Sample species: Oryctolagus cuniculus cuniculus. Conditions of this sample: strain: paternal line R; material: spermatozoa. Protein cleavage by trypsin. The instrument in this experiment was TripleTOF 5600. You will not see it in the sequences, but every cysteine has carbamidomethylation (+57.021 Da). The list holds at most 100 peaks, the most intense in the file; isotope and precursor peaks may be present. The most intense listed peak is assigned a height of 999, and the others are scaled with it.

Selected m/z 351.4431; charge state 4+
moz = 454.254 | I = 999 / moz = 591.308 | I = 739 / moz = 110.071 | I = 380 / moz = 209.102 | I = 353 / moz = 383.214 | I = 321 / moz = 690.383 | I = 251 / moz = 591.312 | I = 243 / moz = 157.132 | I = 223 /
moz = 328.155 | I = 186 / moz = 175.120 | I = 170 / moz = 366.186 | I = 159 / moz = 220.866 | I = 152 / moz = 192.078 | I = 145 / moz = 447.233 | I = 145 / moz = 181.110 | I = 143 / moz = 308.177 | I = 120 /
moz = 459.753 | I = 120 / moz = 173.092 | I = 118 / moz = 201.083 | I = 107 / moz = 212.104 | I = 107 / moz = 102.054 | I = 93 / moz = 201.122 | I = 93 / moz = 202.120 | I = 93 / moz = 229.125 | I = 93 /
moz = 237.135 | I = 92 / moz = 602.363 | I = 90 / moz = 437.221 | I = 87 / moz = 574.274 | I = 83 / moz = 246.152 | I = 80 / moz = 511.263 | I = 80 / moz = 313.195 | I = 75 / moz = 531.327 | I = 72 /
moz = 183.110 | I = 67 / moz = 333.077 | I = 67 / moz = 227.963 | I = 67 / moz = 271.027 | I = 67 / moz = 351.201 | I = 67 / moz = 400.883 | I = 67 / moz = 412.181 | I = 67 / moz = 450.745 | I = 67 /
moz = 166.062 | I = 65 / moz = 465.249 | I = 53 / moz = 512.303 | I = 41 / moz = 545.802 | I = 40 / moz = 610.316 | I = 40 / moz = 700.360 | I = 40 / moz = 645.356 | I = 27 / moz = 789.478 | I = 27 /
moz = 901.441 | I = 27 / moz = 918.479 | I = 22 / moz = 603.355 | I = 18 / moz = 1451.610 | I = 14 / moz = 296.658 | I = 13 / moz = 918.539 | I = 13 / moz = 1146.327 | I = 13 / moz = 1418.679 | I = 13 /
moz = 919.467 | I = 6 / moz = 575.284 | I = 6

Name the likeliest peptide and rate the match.
ALQTAEVVHAHAR
Reliability: almost certain, 99%

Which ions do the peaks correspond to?
mz,ion
102.054,imm. E
110.071,imm. H
157.132,a2
173.092,int TA
175.120,y1
229.125,y2-NH3
237.135,int VH
246.152,y2
366.186,y3-NH3
383.214,y3
437.221,y4-NH3
450.745,y8-H2O²⁺
454.254,y4
459.753,y8²⁺
465.249,int EVVH
545.802,y10²⁺
574.274,y5-NH3
591.312,y5
690.383,y6
918.479,y8

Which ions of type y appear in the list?
y1, y2, y3, y4, y5, y6, y8 and y10.

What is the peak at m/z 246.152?
The peak at m/z 246.152 is the ion y2, which here means the last 2 residues (AR), charge 1+.